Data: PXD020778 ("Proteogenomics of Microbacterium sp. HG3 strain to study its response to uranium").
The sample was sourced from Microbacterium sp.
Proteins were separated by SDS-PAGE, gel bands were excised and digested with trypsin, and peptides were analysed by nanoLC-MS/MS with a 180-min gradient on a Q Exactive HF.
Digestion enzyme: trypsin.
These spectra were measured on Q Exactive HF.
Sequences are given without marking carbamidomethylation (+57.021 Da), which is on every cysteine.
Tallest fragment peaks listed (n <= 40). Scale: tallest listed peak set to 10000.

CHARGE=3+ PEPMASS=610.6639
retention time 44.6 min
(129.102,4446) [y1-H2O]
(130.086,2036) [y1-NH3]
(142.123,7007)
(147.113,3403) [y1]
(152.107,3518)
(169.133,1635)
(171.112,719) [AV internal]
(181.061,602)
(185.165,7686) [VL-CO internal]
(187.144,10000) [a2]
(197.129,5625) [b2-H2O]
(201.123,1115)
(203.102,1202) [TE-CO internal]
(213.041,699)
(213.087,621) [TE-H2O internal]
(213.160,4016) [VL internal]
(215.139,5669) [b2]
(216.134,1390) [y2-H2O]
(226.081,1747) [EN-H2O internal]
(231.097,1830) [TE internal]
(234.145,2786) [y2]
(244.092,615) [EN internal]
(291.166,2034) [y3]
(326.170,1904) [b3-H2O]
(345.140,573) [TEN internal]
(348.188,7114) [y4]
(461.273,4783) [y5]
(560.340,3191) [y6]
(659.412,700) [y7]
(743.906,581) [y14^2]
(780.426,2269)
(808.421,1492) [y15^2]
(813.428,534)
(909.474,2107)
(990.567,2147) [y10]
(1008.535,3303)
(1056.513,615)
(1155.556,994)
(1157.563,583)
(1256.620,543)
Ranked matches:
1. LTENPERPYAVVLGGSK (secure)
Elemental formula: C81H132N22O26
Precursor error: +0.9 ppm
Explained intensity: 75%
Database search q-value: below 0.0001
Stretches of unproven order: L1-T2, N4-R7, P8-A10